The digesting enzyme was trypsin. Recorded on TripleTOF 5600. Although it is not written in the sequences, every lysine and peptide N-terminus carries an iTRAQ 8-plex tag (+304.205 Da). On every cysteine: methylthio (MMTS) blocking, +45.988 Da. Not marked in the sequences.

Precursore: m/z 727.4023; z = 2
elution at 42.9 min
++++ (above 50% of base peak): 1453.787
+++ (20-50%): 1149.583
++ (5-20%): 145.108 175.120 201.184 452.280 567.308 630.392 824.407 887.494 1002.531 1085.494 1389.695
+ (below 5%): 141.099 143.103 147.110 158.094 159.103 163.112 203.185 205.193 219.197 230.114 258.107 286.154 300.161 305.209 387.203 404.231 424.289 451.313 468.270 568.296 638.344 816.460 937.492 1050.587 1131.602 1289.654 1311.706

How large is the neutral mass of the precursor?
That works out to 1452.790 Da: (m/z − 1.00728) × 2.

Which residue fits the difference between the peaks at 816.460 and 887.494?
Gap of 71.034 observed, consistent with residue mass 71.037 for alanine (A).

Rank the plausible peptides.
#1 FDAGELITQR [very strong, 99%]

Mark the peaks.
158.094 [y(1)-NH3+] | 175.120 [y(1)+] | 258.107 [internal AGE] | 286.154 [y(2)-NH3+] | 387.203 [y(3)-NH3+] | 404.231 [y(3)+] | 424.289 [a(1)+] | 452.280 [b(1)+] | 567.308 [b(2)+] | 630.392 [y(5)+] | 638.344 [b(3)+] | 816.460 [y(7)+] | 824.407 [b(5)+] | 887.494 [y(8)+] | 937.492 [b(6)+] | 1002.531 [y(9)+] | 1050.587 [b(7)+] | 1453.787 [precursor+]

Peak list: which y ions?
y1, y3, y5, y7, y8 and y9.

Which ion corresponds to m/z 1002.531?
The peak at m/z 1002.531 is the ion y(9)+, which here means the last 9 residues (DAGELITQR), charge 1+.